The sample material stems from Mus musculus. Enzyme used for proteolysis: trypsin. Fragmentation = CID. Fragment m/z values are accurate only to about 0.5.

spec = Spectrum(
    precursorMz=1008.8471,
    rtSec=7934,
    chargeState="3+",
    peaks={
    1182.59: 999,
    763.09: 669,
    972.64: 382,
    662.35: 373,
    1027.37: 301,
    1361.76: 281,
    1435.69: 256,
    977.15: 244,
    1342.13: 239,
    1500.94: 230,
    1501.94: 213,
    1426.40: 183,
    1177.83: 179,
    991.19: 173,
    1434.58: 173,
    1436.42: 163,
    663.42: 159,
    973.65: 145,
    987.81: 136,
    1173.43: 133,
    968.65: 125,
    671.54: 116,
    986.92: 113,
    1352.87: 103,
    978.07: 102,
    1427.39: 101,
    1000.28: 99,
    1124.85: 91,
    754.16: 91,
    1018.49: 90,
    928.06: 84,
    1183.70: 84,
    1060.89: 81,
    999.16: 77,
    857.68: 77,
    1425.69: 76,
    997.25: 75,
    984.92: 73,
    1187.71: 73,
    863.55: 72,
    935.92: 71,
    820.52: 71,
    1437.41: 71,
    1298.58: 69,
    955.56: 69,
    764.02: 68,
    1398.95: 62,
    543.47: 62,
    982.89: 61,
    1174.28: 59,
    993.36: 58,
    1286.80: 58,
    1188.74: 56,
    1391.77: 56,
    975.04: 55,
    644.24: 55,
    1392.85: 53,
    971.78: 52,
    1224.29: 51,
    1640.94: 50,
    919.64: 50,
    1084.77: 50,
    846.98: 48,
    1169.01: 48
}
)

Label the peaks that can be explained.
662.35 [y6]; 763.09 [y12^2]; 820.52 [y13^2 +D]; 919.64 [y15^2 +VV]; 1027.37 [y17^2 +SQ]; 1084.77 [y18^2 +D]; 1177.83 [y19^2 +W]; 1342.13 [y22^2 +SLQ]; 543.47 [b3 +(+229.16)-ISL]; 671.54 [b4 +Q]; 857.68 [b5 +W]; 972.64 [b6 +D]; 1187.71 [b8 +SQ]; 1286.80 [b9 +V]; 1500.94 [b11 +VD]; 1124.85 [b16^2]; 1182.59 [b17^2 +D]; 1425.69 [b22^2]; 754.16 [y12-H2O^2]; 955.56 [b6-NH3]; 1173.43 [b17-H2O^2]; 663.42 [y6 isotope]; 973.65 [b6 isotope]; 1188.74 [b8 isotope]; 1501.94 [b11 isotope]

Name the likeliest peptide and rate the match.
(+229.16)-ISLQWDSQVVDSSSK(+229.16)EDGTAEER
Confidence in the match: almost certain

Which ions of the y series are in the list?
y6, y12, y13, y15, y17, y18, y19 and y22.